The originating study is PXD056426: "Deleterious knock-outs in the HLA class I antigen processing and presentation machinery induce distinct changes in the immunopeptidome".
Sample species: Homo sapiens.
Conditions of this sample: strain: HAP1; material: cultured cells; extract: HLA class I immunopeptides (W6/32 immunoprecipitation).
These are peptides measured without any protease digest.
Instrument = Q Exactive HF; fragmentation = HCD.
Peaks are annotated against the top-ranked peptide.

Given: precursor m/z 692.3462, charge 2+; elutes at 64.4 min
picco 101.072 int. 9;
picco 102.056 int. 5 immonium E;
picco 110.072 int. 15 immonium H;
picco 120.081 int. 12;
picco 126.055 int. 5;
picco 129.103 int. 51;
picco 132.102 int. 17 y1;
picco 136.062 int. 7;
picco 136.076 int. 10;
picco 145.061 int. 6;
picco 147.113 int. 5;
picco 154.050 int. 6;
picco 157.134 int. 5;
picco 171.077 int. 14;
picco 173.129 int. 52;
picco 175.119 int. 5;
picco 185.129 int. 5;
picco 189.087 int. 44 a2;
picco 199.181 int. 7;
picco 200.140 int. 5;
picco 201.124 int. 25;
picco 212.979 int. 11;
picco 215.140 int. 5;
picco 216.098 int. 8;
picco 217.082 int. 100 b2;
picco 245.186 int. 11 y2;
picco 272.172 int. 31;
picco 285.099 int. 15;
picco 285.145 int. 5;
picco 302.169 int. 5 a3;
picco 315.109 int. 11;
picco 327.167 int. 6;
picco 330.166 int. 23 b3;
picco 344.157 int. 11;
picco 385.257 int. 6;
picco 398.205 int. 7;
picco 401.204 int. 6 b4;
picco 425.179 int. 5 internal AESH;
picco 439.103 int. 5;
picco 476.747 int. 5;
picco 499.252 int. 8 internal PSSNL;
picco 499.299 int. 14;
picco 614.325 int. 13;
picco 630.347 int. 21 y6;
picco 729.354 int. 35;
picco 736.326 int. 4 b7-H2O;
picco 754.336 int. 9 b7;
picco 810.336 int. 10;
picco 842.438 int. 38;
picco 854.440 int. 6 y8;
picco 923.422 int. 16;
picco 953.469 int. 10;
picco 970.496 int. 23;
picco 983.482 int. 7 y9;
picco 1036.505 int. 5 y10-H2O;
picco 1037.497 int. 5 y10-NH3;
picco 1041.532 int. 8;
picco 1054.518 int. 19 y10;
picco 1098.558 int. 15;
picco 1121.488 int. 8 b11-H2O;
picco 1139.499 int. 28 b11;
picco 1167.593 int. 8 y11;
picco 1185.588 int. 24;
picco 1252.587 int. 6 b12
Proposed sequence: SEIAESHPSSNLL [99%]
Mods: none | Calculated monoisotopic mass: 1382.6678 Da | Mass error: +7.3 ppm | From protein: AP-1 complex subunit beta-1 (AP1B1, Q10567) | Position in protein: 185-197 | Species: Homo sapiens | Residues the ladder does not order: S1-E2, S6-H7, P8-N11